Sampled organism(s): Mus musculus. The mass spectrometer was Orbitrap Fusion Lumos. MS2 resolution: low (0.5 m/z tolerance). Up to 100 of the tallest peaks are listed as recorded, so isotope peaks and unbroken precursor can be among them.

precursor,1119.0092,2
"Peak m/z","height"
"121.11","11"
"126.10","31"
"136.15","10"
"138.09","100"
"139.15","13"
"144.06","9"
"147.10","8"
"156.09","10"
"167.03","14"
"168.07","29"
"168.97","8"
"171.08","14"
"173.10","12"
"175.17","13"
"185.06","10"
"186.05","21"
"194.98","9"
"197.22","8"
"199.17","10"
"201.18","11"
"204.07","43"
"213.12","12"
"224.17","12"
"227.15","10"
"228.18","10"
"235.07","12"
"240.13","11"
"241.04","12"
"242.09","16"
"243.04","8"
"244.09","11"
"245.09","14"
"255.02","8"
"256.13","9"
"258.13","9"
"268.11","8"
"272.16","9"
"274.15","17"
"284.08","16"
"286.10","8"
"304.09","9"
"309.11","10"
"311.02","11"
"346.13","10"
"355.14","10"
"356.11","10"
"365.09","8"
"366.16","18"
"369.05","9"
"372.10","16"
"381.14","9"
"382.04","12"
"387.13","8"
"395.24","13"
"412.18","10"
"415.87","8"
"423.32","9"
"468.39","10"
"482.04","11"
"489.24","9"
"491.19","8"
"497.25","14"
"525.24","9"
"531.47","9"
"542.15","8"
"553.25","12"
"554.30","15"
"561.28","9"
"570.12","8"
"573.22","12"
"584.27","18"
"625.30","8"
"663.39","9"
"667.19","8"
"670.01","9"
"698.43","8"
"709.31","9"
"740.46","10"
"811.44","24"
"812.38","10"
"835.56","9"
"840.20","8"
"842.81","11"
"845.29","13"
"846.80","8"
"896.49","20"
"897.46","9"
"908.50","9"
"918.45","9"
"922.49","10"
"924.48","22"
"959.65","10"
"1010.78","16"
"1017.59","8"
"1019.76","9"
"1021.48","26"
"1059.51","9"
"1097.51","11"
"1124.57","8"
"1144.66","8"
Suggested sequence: no reliable match